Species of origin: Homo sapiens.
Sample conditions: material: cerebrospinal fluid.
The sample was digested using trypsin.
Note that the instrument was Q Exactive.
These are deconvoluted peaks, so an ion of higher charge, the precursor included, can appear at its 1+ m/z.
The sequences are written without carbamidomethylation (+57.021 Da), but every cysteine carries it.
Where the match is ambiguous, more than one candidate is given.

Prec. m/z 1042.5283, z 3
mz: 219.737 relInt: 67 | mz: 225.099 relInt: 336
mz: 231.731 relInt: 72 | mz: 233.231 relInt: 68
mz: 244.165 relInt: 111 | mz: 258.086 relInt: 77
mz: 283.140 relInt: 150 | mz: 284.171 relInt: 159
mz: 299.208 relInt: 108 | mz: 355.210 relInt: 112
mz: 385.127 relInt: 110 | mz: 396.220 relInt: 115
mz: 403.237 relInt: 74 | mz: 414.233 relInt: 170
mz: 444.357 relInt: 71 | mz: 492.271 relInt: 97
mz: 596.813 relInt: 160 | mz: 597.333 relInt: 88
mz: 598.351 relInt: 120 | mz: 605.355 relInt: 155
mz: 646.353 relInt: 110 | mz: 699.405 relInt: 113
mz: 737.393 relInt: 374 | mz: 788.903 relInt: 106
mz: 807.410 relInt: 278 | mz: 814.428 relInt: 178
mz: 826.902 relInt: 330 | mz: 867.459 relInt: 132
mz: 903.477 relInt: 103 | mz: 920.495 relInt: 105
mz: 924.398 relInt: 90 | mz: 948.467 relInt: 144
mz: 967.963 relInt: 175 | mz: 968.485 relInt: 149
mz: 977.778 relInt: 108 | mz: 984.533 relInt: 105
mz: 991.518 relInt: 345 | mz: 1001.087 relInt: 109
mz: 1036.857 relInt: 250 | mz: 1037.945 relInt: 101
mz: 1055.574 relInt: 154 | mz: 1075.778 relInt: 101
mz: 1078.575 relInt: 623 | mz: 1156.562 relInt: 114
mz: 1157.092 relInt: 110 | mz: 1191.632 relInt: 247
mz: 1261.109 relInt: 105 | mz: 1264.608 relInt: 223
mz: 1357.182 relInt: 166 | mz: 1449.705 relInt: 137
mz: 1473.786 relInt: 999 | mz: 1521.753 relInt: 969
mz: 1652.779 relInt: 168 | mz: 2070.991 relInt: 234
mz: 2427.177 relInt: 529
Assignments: 284.17 y2; 355.21 y3; 492.27 y4; 605.36 y5; 807.41 y7; 920.50 y8; 991.52 y9; 1078.58 y10; 1191.63 y11; 1473.79 y14; 737.39 y14^2; 2070.99 y19; 1156.56 y22^2; 2427.18 y23; 1264.61 y24^2; 1449.71 y28^2; 299.21 b3; 414.23 b4; 598.35 b6; 699.41 b7; 814.43 b8; 984.53 b10; 1055.57 b11; 596.81 b12^2; 646.35 b13^2; 1521.75 b15; 1652.78 b16; 826.90 b16^2; 967.96 b19^2; 1261.11 b25^2; 903.48 y8-NH3; 396.22 b4-H2O; 867.46 b9-H2O; 1036.86 parent-NH3^3; 283.14 internal PNA
Shortlist:
1. KVADALTN[+0.9840]AVAHVDDMPNALSALSDLHAHK (99%)
Mods: deamidation on N8 | Formula: C134H217N39O45S | Theoretical neutral mass: 3124.5611 Da | Precursor mass error: +0.6 ppm | Explained intensity: 79% | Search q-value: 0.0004 | Protein's organism: Homo sapiens